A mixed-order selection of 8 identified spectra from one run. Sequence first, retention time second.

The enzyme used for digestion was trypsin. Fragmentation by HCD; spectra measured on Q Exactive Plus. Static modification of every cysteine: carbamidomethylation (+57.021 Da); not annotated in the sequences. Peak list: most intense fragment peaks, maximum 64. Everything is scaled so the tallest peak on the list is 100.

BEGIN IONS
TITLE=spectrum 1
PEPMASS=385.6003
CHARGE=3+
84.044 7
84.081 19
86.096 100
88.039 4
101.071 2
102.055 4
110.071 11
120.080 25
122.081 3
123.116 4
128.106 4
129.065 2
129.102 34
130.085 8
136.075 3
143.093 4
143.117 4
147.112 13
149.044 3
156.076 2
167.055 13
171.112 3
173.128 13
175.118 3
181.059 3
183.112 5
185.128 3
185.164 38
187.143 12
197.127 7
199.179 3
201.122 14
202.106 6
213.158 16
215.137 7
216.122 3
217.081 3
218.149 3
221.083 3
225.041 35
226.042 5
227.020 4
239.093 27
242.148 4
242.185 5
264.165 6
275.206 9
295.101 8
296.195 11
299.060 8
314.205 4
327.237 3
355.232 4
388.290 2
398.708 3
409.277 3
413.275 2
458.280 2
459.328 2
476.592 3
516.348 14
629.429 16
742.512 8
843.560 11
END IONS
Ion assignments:
147.112 y_1
275.206 y_2
388.290 y_3
459.328 y_4
516.348 y_5
629.429 y_6
742.512 y_7
843.560 y_8
213.158 b_2
413.275 b_4
129.102 y_1-H2O
130.085 y_1-NH3
185.164 a_2
242.148 int(LGA)
296.195 int(LVT-H2O)
314.205 int(LVT)
355.232 int(LLGA)
84.081 immonium K-NH3
86.096 immonium L/I
Call: VLVTLLGALKK - firm
RT (min): 95.5

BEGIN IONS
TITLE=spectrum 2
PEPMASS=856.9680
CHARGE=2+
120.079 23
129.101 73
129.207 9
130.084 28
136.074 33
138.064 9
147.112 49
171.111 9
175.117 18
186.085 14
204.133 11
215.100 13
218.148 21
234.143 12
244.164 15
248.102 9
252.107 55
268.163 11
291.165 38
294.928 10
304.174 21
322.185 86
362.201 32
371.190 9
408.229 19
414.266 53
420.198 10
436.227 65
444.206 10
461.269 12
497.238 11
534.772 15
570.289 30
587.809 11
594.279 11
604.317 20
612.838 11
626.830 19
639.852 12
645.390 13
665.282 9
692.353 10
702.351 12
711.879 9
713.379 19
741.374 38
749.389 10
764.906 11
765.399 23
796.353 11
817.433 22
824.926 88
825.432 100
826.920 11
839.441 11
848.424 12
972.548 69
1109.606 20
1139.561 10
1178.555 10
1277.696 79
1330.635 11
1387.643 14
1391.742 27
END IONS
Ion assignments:
147.112 y_1
234.143 y_2
291.165 y_3
362.201 y_4
461.269 y_5
645.390 y_7
972.548 y_10
1109.606 y_11
1277.696 y_13
1391.742 y_14
764.906 y_15++
322.185 b_3
436.227 b_4
604.317 b_6
741.374 b_7
534.772 b_10++
1139.561 b_11
570.289 b_11++
626.830 b_12++
711.879 b_14++
129.101 y_1-H2O
130.084 y_1-NH3
304.174 b_3-H2O
408.229 a_4
713.379 a_7
171.111 int(VA)
252.107 int(HN)
420.198 int(HNPA)
Call: ALHNPAHPMVAIVAGSK - firm
RT (min): 57.7

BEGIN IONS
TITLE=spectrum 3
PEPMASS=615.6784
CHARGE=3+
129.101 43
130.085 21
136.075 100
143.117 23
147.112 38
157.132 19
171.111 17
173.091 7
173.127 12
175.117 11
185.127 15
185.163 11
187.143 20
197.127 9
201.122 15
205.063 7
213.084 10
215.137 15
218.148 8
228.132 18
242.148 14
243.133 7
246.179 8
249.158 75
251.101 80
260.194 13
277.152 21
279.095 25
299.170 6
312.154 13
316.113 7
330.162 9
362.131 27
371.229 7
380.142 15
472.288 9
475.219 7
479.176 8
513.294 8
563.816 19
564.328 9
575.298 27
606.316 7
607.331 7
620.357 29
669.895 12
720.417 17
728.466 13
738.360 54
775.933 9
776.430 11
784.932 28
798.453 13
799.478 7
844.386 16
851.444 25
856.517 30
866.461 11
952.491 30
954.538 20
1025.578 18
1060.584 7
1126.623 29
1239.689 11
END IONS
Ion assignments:
147.112 y_1
260.194 y_2
798.453 y_7
954.538 y_9
1025.578 y_10
513.294 y_10++
1126.623 y_11
563.816 y_11++
620.357 y_12++
669.895 y_13++
720.417 y_14++
784.932 y_15++
866.461 y_16++
277.152 b_2
606.316 b_5
129.101 y_1-H2O
130.085 y_1-NH3
775.933 y_15-H2O++
776.430 y_15-NH3++
249.158 a_2
173.091 int(TA)
173.127 int(TV-CO)
187.143 int(IT-CO)
197.127 int(IT-H2O)
201.122 int(TV)
215.137 int(IT)
228.132 int(AGV)
312.154 int(ETV-H2O)
330.162 int(ETV)
136.075 immonium Y
Call: LYETVITAGVHRASSIK - firm
RT (min): 73.3

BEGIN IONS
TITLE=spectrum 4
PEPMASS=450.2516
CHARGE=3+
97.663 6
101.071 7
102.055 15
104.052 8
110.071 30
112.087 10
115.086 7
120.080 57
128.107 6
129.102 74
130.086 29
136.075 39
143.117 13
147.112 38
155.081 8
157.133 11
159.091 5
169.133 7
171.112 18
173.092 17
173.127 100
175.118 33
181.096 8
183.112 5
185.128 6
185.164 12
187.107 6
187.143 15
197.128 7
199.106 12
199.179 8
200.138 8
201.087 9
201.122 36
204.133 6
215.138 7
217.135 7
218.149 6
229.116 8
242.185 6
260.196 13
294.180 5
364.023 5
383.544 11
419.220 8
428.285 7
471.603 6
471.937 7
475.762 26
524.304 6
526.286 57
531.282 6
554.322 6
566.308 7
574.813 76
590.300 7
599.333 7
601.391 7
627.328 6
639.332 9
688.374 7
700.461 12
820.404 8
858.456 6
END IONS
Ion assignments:
175.118 y_1
419.220 y_6++
475.762 y_7++
526.286 y_8++
574.813 y_9++
383.544 y_9+++
201.122 b_2
590.300 y_4-NH3
820.404 y_6-NH3
183.112 b_2-H2O
173.127 a_2
171.112 int(PT-CO)
181.096 int(PT-H2O)
187.143 int(TL-CO)
197.128 int(TL-H2O)
199.106 int(PT)
215.138 int(TL)
102.055 immonium E
104.052 immonium M
112.087 immonium R-NH3
120.080 immonium F
Call: SIPTLMVFRER - firm
RT (min): 92.9

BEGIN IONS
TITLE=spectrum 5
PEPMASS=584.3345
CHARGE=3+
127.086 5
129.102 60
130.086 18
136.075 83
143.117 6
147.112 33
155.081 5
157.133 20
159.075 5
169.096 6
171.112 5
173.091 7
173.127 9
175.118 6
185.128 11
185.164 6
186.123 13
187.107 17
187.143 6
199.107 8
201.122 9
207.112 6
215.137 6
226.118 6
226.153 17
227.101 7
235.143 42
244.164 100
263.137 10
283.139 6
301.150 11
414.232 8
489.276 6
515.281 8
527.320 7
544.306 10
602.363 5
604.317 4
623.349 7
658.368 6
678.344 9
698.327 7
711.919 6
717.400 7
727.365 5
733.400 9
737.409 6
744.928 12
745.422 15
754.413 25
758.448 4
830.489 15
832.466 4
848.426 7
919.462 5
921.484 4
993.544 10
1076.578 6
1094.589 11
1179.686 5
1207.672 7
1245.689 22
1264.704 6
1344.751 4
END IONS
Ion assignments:
147.112 y_1
244.164 y_2
544.306 y_5
744.928 y_13++
263.137 b_2
604.317 b_5
717.400 b_6
830.489 b_7
993.544 b_8
1094.589 b_9
1207.672 b_10
1264.704 b_11
754.413 b_13++
129.102 y_1-H2O
130.086 y_1-NH3
226.153 y_2-H2O
1076.578 b_9-H2O
235.143 a_2
1179.686 a_10
143.117 int(VA-CO)
171.112 int(VA)
186.123 int(GK)
187.143 int(TI-CO)
215.137 int(TI)
301.150 int(GKD)
414.232 int(IGKD)
136.075 immonium Y
Call: YVANRLLYTIGKDPK - firm
Likely co-fragmented peptide: AIATPESYADMLDRAK (3+, m/z 584.63): b_2 185.128, y_4 489.276, y_5 602.363, y_6 733.400, y_7 848.426, y_8 919.462
RT (min): 69.5

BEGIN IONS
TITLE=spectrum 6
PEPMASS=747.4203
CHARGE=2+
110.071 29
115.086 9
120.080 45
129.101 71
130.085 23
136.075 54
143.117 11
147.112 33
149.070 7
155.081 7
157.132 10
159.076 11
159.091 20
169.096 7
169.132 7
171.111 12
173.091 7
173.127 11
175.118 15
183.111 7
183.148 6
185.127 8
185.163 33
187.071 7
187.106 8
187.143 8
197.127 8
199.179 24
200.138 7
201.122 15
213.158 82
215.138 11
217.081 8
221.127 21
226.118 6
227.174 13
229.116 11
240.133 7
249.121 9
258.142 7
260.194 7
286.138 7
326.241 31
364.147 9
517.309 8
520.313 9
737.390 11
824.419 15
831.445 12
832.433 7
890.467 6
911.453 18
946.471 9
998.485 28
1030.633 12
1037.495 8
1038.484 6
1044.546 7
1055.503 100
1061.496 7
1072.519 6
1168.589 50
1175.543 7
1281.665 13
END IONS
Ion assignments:
175.118 y_1
517.309 y_5
737.390 y_7
824.419 y_8
911.453 y_9
998.485 y_10
1055.503 y_11
1168.589 y_12
1281.665 y_13
213.158 b_2
326.241 b_3
1037.495 y_11-H2O
1038.484 y_11-NH3
185.163 a_2
143.117 int(IG-CO)
155.081 int(AT-H2O)
157.132 int(LA-CO)
171.111 int(IG)
173.091 int(AT)
185.127 int(LA)
199.179 int(LI-CO)
227.174 int(LI)
240.133 int(IGS-H2O)
258.142 int(IGS)
136.075 immonium Y
Call: VLIIGSSSGYGLATR - firm
RT (min): 90.8

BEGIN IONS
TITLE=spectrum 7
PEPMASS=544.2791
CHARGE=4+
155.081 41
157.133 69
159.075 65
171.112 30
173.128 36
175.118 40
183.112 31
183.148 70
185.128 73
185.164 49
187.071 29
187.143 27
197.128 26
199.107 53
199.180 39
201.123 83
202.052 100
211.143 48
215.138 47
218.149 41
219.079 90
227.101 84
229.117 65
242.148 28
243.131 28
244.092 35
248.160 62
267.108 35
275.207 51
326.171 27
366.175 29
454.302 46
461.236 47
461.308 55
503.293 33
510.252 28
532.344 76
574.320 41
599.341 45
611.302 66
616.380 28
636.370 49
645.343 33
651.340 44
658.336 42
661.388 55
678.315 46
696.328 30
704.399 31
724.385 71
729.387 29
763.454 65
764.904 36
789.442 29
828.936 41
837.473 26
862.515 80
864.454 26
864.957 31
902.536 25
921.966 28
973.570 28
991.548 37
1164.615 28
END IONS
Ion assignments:
275.207 y_2
461.308 y_4
532.344 y_5
1164.615 y_10
651.340 y_11++
729.387 y_13++
764.904 y_14++
828.936 y_16++
864.454 y_17++
921.966 y_18++
219.079 b_2
155.081 b_2-CH4SO
864.957 y_17++ isotope
Call: AM[+15.9949]IDAGAAGVHFEDQLASVKK - firm
RT (min): 81.1

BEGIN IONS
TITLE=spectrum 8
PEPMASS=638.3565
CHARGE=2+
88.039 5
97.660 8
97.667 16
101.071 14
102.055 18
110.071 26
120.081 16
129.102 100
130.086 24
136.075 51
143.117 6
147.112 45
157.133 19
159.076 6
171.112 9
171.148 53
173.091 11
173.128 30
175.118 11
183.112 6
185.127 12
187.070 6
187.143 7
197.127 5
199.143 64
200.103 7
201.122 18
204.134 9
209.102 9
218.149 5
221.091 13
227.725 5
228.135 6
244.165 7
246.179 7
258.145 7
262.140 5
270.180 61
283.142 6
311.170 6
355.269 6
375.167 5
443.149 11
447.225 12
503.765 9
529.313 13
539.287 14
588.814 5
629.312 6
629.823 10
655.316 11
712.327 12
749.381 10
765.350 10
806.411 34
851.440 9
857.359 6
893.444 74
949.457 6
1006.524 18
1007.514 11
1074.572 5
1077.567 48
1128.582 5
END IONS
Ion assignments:
147.112 y_1
529.313 y_4
749.381 y_6
806.411 y_7
893.444 y_8
447.225 y_8++
1006.524 y_9
503.765 y_9++
1077.567 y_10
539.287 y_10++
588.814 y_11++
199.143 b_2
270.180 b_3
129.102 y_1-H2O
130.086 y_1-NH3
258.145 y_2-H2O
171.148 a_2
143.117 int(VA-CO)
157.133 int(AL-CO)
171.112 int(VA)
173.128 int(LS-CO)
183.112 int(LS-H2O)
185.127 int(AL)
201.122 int(LS)
221.091 int(GY)
375.167 int(GGYP)
102.055 immonium E
136.075 immonium Y
Call: VVALSGGYPREK - firm
RT (min): 40.9